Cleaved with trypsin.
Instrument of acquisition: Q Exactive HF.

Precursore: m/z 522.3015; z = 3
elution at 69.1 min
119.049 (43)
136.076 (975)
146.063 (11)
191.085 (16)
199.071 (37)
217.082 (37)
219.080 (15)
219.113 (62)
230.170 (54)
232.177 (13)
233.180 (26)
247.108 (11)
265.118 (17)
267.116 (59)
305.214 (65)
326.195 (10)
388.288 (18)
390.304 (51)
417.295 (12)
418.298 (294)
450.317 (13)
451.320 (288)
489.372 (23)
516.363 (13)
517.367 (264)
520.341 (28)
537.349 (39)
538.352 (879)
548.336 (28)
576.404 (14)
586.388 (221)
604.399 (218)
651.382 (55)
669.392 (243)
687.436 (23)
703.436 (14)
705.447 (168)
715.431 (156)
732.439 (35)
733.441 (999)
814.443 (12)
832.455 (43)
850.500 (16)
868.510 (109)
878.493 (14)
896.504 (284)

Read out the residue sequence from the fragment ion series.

The precursor at m/z 522.3015, charge 3+, has a neutral mass of 1563.883 Da.

Start at 19.018 (water plus a proton) and follow the y series from the C-terminus:
y1 451.320: +432.302 = K(+304.21)
y2 538.352: +87.032 = S
y3 669.392: +131.040 = M
y4 832.455: +163.063 = Y
From: last y ion; to: whole peptide (MH+); difference: 732.43 = residues not identified by this step

From a start of one proton (1.007), the b ions read from the N-terminal end:
b1 418.298: +417.291 = L/I with the terminal +304.21
b2 517.367: +99.069 = V
b3 604.399: +87.032 = S
b4 733.441: +129.042 = E
b5 896.504: +163.063 = Y
Difference between MH+ less water and the last b ion: 650.38 = residues not identified by this step

The matched peptide reads [TMTpro]-LVSEYMSK[TMTpro] and has a calculated mass of 1563.883 Da. The mass differences alone cannot distinguish L from I.

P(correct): 0.99
Matched peaks: 733.441: b4; 136.076: immonium Y; 538.352: y2; 418.298: b1; 451.320: y1; 896.504: b5; 517.367: b2; 669.392: y3; 586.388: b3-H2O; 604.399: b3; 705.447: a4; 715.431: b4-H2O; 868.510: a5; 305.214: whole tag; 651.382: y3-H2O; 390.304: a1; 832.455: y4; 217.082: SE internal; 199.071: SE-H2O internal; 520.341: y2-H2O; 489.372: a2; 191.085: MS-CO internal; 219.080: MS internal; 878.493: b5-H2O; 576.404: a3; 814.443: y4-H2O; 326.195: y3-H2O 2+